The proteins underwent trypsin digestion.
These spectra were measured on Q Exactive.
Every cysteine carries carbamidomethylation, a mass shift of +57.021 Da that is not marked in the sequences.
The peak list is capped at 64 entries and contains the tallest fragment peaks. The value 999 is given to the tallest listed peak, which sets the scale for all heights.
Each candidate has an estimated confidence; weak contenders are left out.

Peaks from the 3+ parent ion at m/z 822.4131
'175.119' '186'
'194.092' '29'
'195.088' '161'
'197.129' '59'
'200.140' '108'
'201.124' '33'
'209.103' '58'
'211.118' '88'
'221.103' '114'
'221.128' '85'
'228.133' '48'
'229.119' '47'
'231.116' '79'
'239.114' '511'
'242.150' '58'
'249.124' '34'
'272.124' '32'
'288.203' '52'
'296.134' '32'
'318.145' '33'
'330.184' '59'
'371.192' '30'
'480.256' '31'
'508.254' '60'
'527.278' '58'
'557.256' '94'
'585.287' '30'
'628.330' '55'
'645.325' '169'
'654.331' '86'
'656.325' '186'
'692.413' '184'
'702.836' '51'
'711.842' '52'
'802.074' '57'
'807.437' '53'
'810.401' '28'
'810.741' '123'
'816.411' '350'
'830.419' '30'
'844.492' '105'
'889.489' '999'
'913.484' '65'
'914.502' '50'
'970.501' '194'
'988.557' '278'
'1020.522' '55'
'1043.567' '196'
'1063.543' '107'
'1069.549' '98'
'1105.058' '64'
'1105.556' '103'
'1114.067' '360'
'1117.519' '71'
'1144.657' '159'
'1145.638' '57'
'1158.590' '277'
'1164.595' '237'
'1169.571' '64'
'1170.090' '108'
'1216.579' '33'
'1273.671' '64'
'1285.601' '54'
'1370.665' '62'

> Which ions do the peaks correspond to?
175.119	y1
480.256	y4
692.413	y6
807.437	y7
1043.567	y9
1158.590	y10
1370.665	y12
970.501	y17^2+
1063.543	y19^2+
1114.067	y20^2+
1164.595	y21^2+
239.114	b2
654.331	b12^2+
711.842	b13^2+
889.489	y8-17
1105.058	y20-18^2+
1105.556	y20-17^2+
221.103	b2-18
508.254	b5-18
645.325	b12-18^2+
702.836	b13-18^2+
211.118	a2
816.411	prec-18^3+
221.128	TF-28 internal
249.124	TF internal

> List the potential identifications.
HTTSVGGWIRPN[Deamidated]DHVDVIGTFR
Estimated confidence: confident